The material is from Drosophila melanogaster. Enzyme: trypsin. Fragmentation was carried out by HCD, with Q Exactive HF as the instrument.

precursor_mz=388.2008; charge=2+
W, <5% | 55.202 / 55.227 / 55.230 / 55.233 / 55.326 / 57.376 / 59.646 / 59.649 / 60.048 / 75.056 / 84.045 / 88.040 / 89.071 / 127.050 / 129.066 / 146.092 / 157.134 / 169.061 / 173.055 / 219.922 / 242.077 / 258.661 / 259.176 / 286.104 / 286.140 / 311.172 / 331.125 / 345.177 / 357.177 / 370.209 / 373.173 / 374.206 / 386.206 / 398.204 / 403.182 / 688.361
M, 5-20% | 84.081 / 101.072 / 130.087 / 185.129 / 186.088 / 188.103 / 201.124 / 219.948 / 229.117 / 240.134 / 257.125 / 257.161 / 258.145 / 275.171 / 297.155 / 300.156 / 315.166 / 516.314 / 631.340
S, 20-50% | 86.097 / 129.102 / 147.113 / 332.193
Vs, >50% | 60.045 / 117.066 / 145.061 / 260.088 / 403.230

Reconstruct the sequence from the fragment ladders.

At charge 2+, a precursor m/z of 388.2008 gives a neutral mass of 774.387 Da.

y ions: C-terminus first, starting mass water plus a proton (19.018):
y1 147.113: +128.095 = K
y2 275.171: +128.058 = Q
y3 332.193: +57.022 = G
y4 403.230: +71.037 = A
y5 516.314: +113.084 = L/I
y6 631.340: +115.026 = D
y7 688.361: +57.021 = G
Last y -> MH+ (whole peptide): 87.03 = S

b series, read from the N-terminus, beginning at a proton (1.007):
b2 145.061: +144.054 = a gap consistent with G + S
b3 260.088: +115.027 = D
b4 373.173: +113.085 = L/I

Calculated mass 774.387 Da; matched peptide SGDLAGQK. Telling L from I takes more than these masses.

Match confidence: confident
Explained peaks:
a1: 60.045
b2: 145.061
b3: 260.088
y4: 403.230
a2: 117.066
y3: 332.193
imm L/I: 86.097
y1: 147.113
y1-H2O: 129.102
y5: 516.314
int DL-CO: 201.124
y2-NH3: 258.145
imm Q: 101.072
y1-NH3: 130.087
imm K-NH3: 84.081
y3-NH3: 315.166
int DL: 229.117
y2-H2O: 257.161
y6: 631.340
int GQ: 186.088
int AGQ: 257.125
y2: 275.171
int DLA: 300.156
int LA: 185.129
int AG: 129.066
int GDLA: 357.177
int GDL: 286.140
a4: 345.177
y4-NH3: 386.206
b3-H2O: 242.077
imm Q-NH3: 84.045
y7: 688.361
b2-H2O: 127.050
imm D: 88.040
b4: 373.173
int LA-CO: 157.134
int LAGQ: 370.209
int GD: 173.055
y5++: 258.661